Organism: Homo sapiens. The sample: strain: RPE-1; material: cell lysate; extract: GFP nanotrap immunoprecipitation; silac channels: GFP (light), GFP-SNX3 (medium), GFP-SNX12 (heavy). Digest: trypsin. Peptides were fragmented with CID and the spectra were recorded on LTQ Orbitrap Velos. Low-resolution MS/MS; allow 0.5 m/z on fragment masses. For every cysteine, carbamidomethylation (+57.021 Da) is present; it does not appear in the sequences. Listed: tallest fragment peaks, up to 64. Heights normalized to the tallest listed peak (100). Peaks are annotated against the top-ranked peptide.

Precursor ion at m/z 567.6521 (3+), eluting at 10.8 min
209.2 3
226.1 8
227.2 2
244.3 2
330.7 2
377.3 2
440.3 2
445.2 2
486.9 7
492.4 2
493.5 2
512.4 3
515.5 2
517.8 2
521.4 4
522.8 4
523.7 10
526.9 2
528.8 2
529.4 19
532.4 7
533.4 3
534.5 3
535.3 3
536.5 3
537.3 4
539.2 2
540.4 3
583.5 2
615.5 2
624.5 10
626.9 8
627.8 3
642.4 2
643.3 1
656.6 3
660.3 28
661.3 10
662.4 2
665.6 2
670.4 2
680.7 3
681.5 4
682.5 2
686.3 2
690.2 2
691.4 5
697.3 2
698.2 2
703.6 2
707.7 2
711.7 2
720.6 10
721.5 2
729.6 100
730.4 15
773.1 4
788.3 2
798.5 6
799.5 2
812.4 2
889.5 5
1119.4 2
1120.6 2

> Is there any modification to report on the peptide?
No modification to report.

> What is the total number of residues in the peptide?
It contains 15 residues.

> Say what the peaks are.
y6 = 660.3; y6++ = 330.7; y8 = 889.5; y11++ = 624.5; y13++ = 729.6; y14+++ = 529.4; b7 = 812.4; b9++ = 521.4; y6-H2O = 642.4; y13-H2O++ = 720.6; b2-H2O = 226.1; y14-H2O+++ or y14-NH3+++ = 523.7; y6 M+1 = 661.3

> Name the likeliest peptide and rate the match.
DKPIKTETKPSVTEK
P(correct): 99%